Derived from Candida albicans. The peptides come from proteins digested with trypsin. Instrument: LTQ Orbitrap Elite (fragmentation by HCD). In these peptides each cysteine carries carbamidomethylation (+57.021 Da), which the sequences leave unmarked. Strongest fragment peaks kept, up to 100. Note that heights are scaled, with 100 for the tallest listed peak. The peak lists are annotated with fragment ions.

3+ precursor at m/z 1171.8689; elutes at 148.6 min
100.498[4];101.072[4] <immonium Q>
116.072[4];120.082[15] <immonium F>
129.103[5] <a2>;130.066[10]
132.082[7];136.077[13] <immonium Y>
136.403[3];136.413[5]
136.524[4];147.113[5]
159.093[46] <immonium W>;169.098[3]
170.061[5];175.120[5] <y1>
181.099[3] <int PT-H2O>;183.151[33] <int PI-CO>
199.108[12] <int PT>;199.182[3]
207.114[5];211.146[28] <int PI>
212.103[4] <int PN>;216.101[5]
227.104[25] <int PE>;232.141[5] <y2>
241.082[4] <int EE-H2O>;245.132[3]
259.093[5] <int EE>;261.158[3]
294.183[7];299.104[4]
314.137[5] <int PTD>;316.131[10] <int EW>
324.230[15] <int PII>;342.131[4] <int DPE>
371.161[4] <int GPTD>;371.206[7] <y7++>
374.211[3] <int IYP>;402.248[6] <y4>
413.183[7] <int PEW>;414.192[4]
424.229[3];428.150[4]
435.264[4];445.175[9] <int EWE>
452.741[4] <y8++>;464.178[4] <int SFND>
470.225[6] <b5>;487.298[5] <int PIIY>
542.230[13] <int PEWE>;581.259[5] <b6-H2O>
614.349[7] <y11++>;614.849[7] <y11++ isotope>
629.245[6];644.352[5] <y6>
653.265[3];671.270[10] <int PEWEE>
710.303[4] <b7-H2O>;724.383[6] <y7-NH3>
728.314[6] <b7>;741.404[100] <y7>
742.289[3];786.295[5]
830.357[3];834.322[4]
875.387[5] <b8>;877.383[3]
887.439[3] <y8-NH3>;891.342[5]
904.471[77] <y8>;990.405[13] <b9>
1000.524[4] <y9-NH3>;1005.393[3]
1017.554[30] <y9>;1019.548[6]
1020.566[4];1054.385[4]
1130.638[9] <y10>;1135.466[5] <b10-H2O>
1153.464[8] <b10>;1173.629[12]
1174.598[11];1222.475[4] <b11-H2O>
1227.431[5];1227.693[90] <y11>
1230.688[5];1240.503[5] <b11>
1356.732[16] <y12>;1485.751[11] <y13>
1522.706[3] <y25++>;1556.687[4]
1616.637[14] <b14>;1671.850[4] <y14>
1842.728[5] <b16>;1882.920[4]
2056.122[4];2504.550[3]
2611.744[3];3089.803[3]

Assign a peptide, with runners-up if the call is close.
VGPTDEEFDYSFNDPEWEEPIIYPNQGLGR
Certainty: 0.99
Close rivals: nothing close